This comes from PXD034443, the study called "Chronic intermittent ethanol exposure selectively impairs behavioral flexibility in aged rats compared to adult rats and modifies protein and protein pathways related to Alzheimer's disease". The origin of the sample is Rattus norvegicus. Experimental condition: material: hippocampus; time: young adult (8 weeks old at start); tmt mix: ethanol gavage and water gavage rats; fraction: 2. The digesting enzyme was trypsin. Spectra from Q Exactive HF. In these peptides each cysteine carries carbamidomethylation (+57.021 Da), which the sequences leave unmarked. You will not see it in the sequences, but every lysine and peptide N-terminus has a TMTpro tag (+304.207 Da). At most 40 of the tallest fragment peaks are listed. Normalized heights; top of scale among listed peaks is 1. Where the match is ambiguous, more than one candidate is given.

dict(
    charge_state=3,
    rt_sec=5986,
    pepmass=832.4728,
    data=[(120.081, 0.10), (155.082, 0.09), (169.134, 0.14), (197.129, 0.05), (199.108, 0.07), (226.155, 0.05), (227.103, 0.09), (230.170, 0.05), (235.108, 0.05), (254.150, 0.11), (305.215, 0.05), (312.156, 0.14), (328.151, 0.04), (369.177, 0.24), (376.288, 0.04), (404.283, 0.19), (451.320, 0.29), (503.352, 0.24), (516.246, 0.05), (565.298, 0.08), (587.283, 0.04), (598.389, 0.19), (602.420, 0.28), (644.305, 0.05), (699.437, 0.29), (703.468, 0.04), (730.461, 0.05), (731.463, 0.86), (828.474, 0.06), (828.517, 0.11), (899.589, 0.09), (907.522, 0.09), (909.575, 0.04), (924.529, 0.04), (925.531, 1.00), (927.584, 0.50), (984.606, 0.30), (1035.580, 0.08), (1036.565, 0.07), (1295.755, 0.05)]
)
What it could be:
- VVVEPVGPVDFQPETFK - firm, 99%
Elemental formula: C105[13C]14H185N21[15N]4O32
Mass error: -0.1 ppm
Share of listed intensity explained: 95%
Backbone bonds with an ion: 13 of 16
Protein match: Large ribosomal subunit protein mL37 (Mrpl37, Q6AXT0)
Neutral mass: 2494.397 Da
Order not fixed by the main ion series: P8-D10, F11-Q12
Fragment ions: 451.320 y1+ | 598.389 y2+ | 699.437 y3+ | 828.474 y4+ | 925.531 y5+ | 404.283 b1+ | 503.352 b2+ | 602.420 b3+ | 731.463 b4+ | 828.517 b5+ | 927.584 b6+ | 984.606 b7+ | 1295.755 b10+ | 907.522 y5-H2O+ | 1035.580 y6-H2O+ | 1036.565 y6-NH3+ | 909.575 b6-H2O+ | 376.288 a1+ | 703.468 a4+ | 899.589 a6+ | 155.082 GP internal | 169.134 PV-CO internal | 197.129 PV internal | 199.108 EP-CO internal | 227.103 EP internal | 254.150 PVG internal | 312.156 PVD internal | 328.151 PET internal | 369.177 GPVD internal | 565.298 PVGPVD internal | 587.283 PVDFQ internal | 120.081 F immonium | 305.215 whole tag